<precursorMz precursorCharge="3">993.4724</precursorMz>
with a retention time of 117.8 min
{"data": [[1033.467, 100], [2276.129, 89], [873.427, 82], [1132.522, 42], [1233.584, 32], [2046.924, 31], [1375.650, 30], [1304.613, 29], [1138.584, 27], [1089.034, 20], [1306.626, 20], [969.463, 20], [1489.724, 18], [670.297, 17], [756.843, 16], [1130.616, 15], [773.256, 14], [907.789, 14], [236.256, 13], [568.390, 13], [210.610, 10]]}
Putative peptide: WLSSVSSASPMWVANAATVC(+57.02)PSADALDGK [highly likely, 90%]
Mods: carbamidomethylation on C20
Molecular formula: C129H200N34O43S2
Theoretical neutral mass: 2977.3950 Da
Mass error: +0.1 ppm
Bond coverage: 7 of 28
Order not fixed by the main ion series: W1-A14, P21-K29
Explained peaks: 873.43 -> y9, 1033.47 -> y10, 1132.52 -> y11, 1233.58 -> y12, 1304.61 -> y13, 1375.65 -> y14, 1489.72 -> b14

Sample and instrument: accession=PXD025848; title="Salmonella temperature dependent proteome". Source species: Salmonella enterica subsp. enterica serovar Typhimurium str. 14028S. The study examines how Salmonella Typhimurium adapts its proteome to growth outside the host, combining nutrient-rich (LB) or minimal (PCN) medium with growth temperatures from 8 °C to 37 °C. Whole-cell lysates of wild-type cultures at late-log phase were analysed by label-free quantification, with three biological replicates per condition. Each lower temperature was compared with 37 °C in the same medium. Protein cleavage by trypsin. Spectra from Q Exactive.